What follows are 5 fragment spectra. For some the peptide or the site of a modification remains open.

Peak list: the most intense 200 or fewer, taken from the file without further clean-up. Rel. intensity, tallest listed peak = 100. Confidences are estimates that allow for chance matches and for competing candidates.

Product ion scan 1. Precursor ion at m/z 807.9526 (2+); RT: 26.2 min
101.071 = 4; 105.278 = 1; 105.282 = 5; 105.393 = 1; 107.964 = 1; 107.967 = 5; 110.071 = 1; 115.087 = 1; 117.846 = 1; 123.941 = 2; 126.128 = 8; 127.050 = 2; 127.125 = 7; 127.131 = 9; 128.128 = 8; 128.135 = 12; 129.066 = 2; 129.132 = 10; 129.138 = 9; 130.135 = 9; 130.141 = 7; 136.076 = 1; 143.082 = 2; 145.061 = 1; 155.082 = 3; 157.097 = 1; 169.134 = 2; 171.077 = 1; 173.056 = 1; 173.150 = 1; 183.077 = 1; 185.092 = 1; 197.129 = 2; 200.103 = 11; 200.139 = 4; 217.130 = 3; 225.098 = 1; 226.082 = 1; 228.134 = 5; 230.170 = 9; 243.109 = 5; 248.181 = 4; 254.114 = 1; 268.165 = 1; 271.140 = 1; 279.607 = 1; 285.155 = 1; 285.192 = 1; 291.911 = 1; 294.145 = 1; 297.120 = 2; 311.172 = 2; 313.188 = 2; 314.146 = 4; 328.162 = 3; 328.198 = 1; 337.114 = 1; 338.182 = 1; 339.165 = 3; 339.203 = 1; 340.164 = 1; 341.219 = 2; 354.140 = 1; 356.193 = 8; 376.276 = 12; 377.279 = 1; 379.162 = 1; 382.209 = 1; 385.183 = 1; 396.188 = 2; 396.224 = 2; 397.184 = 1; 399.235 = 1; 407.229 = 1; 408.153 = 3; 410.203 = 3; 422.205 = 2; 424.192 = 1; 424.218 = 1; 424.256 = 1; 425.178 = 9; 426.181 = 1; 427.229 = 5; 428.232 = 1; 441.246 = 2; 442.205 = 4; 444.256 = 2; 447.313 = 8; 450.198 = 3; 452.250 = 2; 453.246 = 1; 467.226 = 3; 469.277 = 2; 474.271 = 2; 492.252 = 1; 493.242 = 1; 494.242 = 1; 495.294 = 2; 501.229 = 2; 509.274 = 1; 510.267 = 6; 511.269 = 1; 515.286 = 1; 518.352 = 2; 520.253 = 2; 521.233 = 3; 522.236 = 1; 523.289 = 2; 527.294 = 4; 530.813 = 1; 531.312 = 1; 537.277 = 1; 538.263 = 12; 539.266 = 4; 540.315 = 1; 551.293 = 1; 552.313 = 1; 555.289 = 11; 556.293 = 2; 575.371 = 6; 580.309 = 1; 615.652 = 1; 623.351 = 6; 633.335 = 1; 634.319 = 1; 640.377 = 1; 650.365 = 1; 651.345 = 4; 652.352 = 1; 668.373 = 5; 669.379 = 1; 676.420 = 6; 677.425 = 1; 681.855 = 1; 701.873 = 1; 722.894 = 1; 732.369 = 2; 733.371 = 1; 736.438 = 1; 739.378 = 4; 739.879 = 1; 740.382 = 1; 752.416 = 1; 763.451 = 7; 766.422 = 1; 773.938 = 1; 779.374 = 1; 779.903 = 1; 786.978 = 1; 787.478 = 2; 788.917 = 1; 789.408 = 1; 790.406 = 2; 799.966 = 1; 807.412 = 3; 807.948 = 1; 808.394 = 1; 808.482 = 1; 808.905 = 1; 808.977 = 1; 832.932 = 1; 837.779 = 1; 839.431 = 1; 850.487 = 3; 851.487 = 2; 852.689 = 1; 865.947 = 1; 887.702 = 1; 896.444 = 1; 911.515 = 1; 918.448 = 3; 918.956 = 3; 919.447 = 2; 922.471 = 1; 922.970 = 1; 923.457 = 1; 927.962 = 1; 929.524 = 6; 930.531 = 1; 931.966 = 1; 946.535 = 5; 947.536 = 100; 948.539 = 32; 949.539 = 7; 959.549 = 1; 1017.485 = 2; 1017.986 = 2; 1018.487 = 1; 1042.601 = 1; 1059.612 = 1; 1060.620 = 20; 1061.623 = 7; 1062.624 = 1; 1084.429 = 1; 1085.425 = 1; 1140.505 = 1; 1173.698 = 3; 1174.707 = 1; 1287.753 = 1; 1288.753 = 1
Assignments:
y_1: 376.276
y_2: 447.313
y_3: 518.352
y_4: 575.371
y_5: 676.420
y_6: 763.451
y_7: 850.487
y_8: 947.536
y_8^2+: 474.271
y_9: 1060.620
y_9^2+: 530.813
y_10: 1173.698
y_11: 1287.753
b_3: 200.103
b_4: 328.162
b_5: 442.205
b_6: 555.289
b_7: 668.373
y_8-18: 929.524
y_9-18: 1042.601
b_5-18: 424.192
b_5-17: 425.178
b_6-18: 537.277
b_6-17: 538.263
b_7-18: 650.365
b_7-17: 651.345
b_10-17: 922.471
a_2: 101.071
a_6: 527.294
a_7: 640.377
AA-28 internal: 115.087
GA internal: 129.066
AA internal: 143.082
PS-28 internal: 157.097
PS internal: 185.092
NI-28 internal: 200.139
NI internal: 228.134
QN internal: 243.109
AAQ internal: 271.140
AQN internal: 314.146
NII internal: 341.219
QNI internal: 356.193
AAQN internal: 385.183
AQNI internal: 427.229
QNII internal: 469.277
PSSTGA internal: 501.229
tag ion: 230.170
reporter: 126.128
reporter: 127.125
reporter: 127.131
reporter: 128.128
reporter: 128.135
reporter: 129.132
reporter: 129.138
reporter: 130.135
reporter: 130.141
y_1 isotope: 377.279
b_5-17 isotope: 426.181
AQNI internal isotope: 428.232
y_9^2+ isotope: 531.312
b_6-17 isotope: 539.266
b_6 isotope: 556.293
b_7-17 isotope: 652.352
b_7 isotope: 669.379
y_5 isotope: 677.425
y_7 isotope: 851.487
y_8-18 isotope: 930.531
y_8 isotope: 948.539
y_8 2nd isotope: 949.539
y_9 isotope: 1061.623
y_9 2nd isotope: 1062.624
y_10 isotope: 1174.707
y_11 isotope: 1288.753
Call: GAAQNIIPSSTGAAK[TMT6plex] (almost certain)
PTMs: a TMT 6/10/11-plex tag on K15 | From protein: Glyceraldehyde-3-phosphate dehydrogenase (D7RF64)

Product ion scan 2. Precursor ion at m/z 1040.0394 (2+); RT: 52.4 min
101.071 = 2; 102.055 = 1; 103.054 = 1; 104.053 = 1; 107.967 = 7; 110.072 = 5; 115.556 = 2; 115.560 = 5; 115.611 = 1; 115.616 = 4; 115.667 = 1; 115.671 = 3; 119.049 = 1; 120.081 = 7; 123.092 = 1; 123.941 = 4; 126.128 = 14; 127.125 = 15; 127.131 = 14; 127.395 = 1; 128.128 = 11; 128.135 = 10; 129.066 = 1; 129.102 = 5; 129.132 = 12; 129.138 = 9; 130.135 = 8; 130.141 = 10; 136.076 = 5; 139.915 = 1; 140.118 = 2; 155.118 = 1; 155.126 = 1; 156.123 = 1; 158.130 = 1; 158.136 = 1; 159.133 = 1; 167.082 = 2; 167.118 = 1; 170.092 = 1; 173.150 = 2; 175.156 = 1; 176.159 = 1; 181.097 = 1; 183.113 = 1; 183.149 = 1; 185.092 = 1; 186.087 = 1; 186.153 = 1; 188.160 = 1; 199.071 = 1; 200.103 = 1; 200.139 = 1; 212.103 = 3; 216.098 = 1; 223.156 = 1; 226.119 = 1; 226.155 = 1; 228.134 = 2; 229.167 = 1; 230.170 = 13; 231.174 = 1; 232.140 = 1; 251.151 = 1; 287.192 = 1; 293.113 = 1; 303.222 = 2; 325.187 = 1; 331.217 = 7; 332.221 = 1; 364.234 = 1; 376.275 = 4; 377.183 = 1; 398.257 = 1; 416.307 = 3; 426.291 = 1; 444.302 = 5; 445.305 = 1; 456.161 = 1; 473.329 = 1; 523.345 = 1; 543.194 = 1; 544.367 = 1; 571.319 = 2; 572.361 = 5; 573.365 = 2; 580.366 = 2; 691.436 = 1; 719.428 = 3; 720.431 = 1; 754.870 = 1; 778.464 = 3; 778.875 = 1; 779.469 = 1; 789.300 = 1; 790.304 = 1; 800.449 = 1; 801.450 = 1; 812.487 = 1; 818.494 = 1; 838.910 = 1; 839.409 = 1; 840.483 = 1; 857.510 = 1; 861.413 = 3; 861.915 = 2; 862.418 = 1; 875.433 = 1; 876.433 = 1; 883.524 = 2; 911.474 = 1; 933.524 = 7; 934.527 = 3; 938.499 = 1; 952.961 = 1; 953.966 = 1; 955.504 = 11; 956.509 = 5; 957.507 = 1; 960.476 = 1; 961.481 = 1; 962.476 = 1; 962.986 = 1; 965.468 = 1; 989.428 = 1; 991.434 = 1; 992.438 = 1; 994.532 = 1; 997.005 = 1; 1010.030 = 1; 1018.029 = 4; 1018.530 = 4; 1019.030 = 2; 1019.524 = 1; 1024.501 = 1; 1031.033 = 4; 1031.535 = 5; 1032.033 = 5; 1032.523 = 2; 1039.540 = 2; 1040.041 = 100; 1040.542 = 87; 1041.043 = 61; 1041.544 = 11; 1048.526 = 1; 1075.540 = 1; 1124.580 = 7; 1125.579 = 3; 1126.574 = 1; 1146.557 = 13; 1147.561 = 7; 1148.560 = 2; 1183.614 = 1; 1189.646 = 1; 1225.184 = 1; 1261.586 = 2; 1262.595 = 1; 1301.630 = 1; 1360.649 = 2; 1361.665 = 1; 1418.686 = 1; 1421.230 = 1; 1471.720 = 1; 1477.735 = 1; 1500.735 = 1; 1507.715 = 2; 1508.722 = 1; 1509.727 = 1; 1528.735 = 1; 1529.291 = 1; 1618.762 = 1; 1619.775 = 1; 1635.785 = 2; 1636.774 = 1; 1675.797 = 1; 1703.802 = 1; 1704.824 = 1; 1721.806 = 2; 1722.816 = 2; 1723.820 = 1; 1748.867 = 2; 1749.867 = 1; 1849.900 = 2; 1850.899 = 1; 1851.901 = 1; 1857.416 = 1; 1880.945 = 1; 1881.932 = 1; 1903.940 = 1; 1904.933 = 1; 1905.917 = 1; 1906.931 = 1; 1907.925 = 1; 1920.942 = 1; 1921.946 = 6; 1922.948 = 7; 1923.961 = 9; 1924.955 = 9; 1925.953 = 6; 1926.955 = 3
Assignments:
y_1: 376.275
y_2: 523.345
y_3: 580.366
y_5: 778.464
y_6: 938.499
y_7: 1124.580
y_8: 1261.586
y_9: 1360.649
y_10: 1507.715
y_11: 1635.785
y_12: 1748.867
b_1: 331.217
b_2: 444.302
b_3: 572.361
b_4: 719.428
b_5: 818.494
b_6: 955.504
b_8: 1301.630
b_12: 1703.802
y_11-17: 1618.762
b_2-18: 426.291
a_1: 303.222
a_2: 416.307
a_3: 544.367
a_4: 691.436
precursor-18^2+: 1031.033
precursor^2+: 1040.041
imm Q: 101.071
imm F: 120.081
tag ion: 230.170
reporter: 126.128
reporter: 127.125
reporter: 127.131
reporter: 128.128
reporter: 128.135
reporter: 129.132
reporter: 129.138
reporter: 130.135
reporter: 130.141
tag ion isotope: 231.174
b_1 isotope: 332.221
b_2 isotope: 445.305
b_3 isotope: 573.365
b_4 isotope: 720.431
y_5 isotope: 779.469
b_6 isotope: 956.509
b_6 2nd isotope: 957.507
precursor-18^2+ isotope: 1031.535
precursor-18^2+ 2nd isotope: 1032.033
precursor^2+ isotope: 1040.542
precursor^2+ 2nd isotope: 1041.043
precursor^2+ 3rd isotope: 1041.544
y_7 isotope: 1125.579
y_7 2nd isotope: 1126.574
y_8 isotope: 1262.595
y_10 isotope: 1508.722
y_10 2nd isotope: 1509.727
y_11-17 isotope: 1619.775
y_12 isotope: 1749.867
Call: [TMT6plex]-TIQFVDWC[Carbamidomethyl]PTGFK[TMT6plex] plus a sodium ion in place of a proton (+21.982 Da), site not determined (highly likely)
From protein: Tubulin alpha chain (TUBA, A0A1L1WPD3)

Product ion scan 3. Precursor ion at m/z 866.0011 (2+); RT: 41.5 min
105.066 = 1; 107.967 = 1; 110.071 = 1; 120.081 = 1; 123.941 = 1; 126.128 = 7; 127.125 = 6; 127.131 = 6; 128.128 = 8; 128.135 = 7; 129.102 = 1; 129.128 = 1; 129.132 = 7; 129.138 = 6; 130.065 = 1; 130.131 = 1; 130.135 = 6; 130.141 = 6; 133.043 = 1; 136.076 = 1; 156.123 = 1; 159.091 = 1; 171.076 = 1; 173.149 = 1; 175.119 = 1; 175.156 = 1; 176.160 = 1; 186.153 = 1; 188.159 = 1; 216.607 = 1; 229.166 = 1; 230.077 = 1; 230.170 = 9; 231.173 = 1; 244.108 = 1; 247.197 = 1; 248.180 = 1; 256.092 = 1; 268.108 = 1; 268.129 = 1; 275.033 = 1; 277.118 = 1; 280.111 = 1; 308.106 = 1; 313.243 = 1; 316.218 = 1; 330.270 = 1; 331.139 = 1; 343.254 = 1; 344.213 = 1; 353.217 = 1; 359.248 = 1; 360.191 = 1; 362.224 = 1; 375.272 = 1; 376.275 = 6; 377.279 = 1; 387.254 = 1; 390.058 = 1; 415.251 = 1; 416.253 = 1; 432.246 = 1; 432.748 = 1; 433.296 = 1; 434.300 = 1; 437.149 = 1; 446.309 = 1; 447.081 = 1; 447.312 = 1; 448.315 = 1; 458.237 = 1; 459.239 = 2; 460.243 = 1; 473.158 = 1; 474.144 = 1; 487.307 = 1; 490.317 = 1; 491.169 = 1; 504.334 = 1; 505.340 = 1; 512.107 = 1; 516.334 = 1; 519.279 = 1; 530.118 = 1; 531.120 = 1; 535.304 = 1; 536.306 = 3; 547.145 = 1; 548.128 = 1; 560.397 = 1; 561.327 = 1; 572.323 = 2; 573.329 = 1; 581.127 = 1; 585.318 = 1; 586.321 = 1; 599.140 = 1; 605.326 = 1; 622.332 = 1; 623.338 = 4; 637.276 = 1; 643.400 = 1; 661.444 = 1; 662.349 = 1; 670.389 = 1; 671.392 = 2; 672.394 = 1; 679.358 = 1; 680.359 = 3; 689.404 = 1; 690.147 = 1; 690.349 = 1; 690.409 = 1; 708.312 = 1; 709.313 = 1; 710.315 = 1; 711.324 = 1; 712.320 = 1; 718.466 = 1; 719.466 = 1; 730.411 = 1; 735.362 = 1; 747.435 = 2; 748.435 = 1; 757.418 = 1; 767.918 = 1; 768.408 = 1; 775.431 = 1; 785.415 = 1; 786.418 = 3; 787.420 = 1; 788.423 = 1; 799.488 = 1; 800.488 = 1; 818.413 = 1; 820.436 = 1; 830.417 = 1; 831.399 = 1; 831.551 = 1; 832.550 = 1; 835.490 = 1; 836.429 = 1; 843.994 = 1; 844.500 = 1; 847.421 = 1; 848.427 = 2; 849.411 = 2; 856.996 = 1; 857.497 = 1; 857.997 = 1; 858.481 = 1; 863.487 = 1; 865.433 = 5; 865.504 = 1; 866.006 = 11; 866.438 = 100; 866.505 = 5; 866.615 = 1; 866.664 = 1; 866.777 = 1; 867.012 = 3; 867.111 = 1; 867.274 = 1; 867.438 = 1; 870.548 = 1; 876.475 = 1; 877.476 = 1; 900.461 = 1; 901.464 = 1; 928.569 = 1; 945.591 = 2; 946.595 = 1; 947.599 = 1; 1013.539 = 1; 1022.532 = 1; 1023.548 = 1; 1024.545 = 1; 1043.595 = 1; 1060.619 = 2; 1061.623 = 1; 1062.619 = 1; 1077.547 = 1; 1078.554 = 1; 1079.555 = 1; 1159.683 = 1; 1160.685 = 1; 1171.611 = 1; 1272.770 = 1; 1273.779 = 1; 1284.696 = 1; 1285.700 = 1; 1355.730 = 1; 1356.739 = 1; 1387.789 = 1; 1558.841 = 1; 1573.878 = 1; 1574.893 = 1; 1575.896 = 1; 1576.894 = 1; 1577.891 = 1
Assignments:
y_1: 376.275
y_2: 447.312
y_3: 560.397
y_4: 661.444
y_5: 718.466
y_6: 831.551
y_7: 945.591
y_8: 1060.619
y_9: 1159.683
y_10: 1272.770
y_11: 1387.789
b_1: 344.213
b_2: 459.239
b_3: 572.323
b_4: 671.392
b_5: 786.418
b_6: 900.461
b_7: 1013.539
b_9: 1171.611
b_10: 1284.696
b_11: 1355.730
y_1-17: 359.248
y_7-17: 928.569
y_8-17: 1043.595
b_5-18: 768.408
a_1: 316.218
a_4: 643.400
precursor-18^2+: 856.996
precursor-17^2+: 857.497
precursor^2+: 866.006
tag ion: 230.170
reporter: 126.128
reporter: 127.125
reporter: 127.131
reporter: 128.128
reporter: 128.135
reporter: 129.128
reporter: 129.132
reporter: 129.138
reporter: 130.131
reporter: 130.135
reporter: 130.141
tag ion isotope: 231.173
y_1 isotope: 377.279
y_2 isotope: 448.315
b_2 isotope: 460.243
b_3 isotope: 573.329
b_4 isotope: 672.394
y_5 isotope: 719.466
b_5 isotope: 787.420
b_5 2nd isotope: 788.423
y_6 isotope: 832.550
precursor-17^2+ isotope: 857.997
precursor^2+ isotope: 866.505
b_6 isotope: 901.464
y_7 isotope: 946.595
y_7 2nd isotope: 947.599
y_8 isotope: 1061.623
y_8 2nd isotope: 1062.619
y_9 isotope: 1160.685
y_10 isotope: 1273.779
b_10 isotope: 1285.700
b_11 isotope: 1356.739
Call: [TMT6plex]-NDLVN[Deamidated]NLGTIAK[TMT6plex] (almost certain)
PTMs: a TMT 6/10/11-plex tag on the N-terminus, deamidation on N5 and a TMT 6/10/11-plex tag on K12 | From protein: Heat shock protein 83 (HSP90, A0AAF0YZZ3)

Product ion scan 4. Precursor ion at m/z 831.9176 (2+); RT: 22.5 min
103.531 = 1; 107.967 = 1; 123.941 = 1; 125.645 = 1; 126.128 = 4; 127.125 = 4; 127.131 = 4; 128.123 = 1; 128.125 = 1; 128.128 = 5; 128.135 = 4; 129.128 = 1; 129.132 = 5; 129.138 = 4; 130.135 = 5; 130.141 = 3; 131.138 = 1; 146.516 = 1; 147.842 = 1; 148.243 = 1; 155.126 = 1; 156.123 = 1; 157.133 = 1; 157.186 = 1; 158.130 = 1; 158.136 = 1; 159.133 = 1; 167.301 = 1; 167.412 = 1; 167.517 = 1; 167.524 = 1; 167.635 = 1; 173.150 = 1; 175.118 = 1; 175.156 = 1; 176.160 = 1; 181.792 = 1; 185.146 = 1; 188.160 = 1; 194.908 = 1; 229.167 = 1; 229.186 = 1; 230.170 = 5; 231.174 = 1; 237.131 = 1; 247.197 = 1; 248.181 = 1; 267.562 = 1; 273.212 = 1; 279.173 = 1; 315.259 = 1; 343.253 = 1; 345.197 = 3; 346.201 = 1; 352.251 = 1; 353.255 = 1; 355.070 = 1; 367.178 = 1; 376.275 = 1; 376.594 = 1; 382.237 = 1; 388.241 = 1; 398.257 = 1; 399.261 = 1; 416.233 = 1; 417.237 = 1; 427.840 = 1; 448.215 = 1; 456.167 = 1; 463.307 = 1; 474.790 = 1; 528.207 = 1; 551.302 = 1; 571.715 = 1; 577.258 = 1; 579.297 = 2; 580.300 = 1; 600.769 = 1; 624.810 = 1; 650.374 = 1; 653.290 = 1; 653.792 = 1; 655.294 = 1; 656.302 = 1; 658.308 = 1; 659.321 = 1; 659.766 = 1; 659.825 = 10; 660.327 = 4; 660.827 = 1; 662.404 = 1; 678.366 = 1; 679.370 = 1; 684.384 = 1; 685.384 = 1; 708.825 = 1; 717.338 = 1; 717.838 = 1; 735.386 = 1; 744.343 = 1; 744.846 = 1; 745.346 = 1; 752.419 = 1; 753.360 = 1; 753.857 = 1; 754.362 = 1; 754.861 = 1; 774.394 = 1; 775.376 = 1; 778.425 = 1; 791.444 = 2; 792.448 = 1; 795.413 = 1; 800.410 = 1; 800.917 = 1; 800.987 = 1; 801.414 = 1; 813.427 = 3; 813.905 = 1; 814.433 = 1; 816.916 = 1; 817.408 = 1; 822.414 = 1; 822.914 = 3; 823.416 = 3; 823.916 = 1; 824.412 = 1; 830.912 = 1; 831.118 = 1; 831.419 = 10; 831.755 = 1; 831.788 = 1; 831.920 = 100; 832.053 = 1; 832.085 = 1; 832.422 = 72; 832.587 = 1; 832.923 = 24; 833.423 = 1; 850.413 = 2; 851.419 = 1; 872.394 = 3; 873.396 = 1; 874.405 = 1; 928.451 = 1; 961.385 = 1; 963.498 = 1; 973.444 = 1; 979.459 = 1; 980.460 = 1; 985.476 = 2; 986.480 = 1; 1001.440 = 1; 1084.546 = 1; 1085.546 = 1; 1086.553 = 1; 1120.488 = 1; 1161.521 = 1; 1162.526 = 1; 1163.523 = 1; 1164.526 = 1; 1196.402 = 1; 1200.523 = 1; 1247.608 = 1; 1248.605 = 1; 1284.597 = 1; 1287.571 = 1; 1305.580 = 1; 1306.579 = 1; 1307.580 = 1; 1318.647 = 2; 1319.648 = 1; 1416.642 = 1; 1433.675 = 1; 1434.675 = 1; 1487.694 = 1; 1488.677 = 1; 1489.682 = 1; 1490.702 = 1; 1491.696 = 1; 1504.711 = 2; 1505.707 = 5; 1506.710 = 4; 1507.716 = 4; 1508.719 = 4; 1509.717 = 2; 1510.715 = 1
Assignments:
y_1: 376.275
y_2: 463.307
y_4: 662.404
y_5: 791.444
y_6: 928.451
y_7: 985.476
y_8: 1084.546
y_9: 1247.608
y_10: 1318.647
y_10^2+: 659.825
b_1: 345.197
b_2: 416.233
b_3: 579.297
b_4: 678.366
b_5: 735.386
b_6: 872.394
b_7: 1001.440
b_9: 1200.523
b_10: 1287.571
a_2: 388.241
a_3: 551.302
a_4: 650.374
a_7: 973.444
precursor-18^2+: 822.914
precursor^2+: 831.920
tag ion: 230.170
reporter: 126.128
reporter: 127.125
reporter: 127.131
reporter: 128.123
reporter: 128.125
reporter: 128.128
reporter: 128.135
reporter: 129.128
reporter: 129.132
reporter: 129.138
reporter: 130.135
reporter: 130.141
reporter: 131.138
tag ion isotope: 231.174
b_1 isotope: 346.201
b_2 isotope: 417.237
b_3 isotope: 580.300
y_10^2+ isotope: 660.327
y_10^2+ 2nd isotope: 660.827
b_4 isotope: 679.370
y_5 isotope: 792.448
precursor-18^2+ isotope: 823.416
precursor-18^2+ 2nd isotope: 823.916
precursor-18^2+ 3rd isotope: 824.412
precursor^2+ isotope: 832.422
precursor^2+ 2nd isotope: 832.923
precursor^2+ 3rd isotope: 833.423
b_6 isotope: 873.396
b_6 2nd isotope: 874.405
y_7 isotope: 986.480
y_8 isotope: 1085.546
y_8 2nd isotope: 1086.553
y_9 isotope: 1248.605
y_10 isotope: 1319.648
Call: [TMT6plex]-DAYVGDEAQSK[TMT6plex] plus a sodium ion in place of a proton (+21.982 Da), site not determined (highly likely)
From protein: Skeletal muscle actin 1 (ActSK1, A0A0B5J9E4)

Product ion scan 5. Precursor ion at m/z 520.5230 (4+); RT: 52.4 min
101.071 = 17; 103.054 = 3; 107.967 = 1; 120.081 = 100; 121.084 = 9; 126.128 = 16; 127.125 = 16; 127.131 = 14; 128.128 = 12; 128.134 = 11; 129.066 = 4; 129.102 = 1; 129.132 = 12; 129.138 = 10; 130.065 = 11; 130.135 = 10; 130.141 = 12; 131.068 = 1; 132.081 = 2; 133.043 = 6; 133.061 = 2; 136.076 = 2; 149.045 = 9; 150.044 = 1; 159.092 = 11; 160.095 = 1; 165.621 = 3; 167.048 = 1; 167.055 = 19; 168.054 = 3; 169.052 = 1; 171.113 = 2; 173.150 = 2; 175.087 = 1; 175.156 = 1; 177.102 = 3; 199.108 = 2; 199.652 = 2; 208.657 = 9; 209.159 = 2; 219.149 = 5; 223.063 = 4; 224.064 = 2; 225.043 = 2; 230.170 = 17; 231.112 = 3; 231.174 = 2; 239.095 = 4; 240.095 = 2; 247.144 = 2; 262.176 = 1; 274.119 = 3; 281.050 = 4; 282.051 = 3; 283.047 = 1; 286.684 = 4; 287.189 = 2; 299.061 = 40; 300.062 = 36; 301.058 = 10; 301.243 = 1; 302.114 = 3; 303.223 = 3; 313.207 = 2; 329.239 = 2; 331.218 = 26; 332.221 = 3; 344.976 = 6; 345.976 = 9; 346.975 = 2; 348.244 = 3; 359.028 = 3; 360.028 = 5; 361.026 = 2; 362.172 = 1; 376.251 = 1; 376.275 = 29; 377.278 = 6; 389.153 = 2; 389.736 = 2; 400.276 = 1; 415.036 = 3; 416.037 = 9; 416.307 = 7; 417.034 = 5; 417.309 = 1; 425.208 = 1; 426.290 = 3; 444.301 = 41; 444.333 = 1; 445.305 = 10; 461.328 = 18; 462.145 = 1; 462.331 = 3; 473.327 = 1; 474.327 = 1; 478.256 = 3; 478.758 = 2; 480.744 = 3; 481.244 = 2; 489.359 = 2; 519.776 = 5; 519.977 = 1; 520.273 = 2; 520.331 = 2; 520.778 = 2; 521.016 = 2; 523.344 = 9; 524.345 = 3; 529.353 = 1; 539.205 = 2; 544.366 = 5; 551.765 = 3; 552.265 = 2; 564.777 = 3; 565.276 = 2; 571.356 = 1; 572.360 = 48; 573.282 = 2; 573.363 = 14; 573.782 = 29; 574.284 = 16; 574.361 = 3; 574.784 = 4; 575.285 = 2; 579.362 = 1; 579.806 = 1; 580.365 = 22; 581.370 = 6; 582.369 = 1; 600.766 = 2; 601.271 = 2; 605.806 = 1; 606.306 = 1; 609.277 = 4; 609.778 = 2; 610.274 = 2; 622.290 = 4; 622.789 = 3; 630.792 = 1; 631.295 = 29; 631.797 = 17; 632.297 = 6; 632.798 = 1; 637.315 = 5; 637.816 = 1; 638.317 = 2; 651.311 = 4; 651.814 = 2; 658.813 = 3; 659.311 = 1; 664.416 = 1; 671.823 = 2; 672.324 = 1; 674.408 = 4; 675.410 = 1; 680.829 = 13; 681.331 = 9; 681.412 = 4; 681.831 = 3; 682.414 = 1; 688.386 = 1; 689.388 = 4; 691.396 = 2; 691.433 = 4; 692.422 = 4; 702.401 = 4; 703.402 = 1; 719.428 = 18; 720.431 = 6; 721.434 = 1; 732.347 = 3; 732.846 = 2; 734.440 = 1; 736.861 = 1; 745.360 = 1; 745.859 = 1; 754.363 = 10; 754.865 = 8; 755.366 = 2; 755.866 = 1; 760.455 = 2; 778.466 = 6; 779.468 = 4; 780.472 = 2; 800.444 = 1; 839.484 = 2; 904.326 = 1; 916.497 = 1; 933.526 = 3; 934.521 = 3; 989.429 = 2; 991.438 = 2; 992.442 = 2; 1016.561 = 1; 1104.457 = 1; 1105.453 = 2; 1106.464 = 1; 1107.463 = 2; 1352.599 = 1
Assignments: no assignments
Call: none found

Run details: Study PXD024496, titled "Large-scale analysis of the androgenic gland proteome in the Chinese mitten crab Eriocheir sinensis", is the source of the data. The biological material was derived from Eriocheir sinensis. Androgenic glands ground in liquid nitrogen, sonicated in lysis buffer, proteins digested; peptides likely fractionated and analysed by LC-MS/MS on a Q Exactive HF. Peptides were produced with trypsin as the protease. The fragmentation method was HCD, and the measurements were made on Q Exactive HF.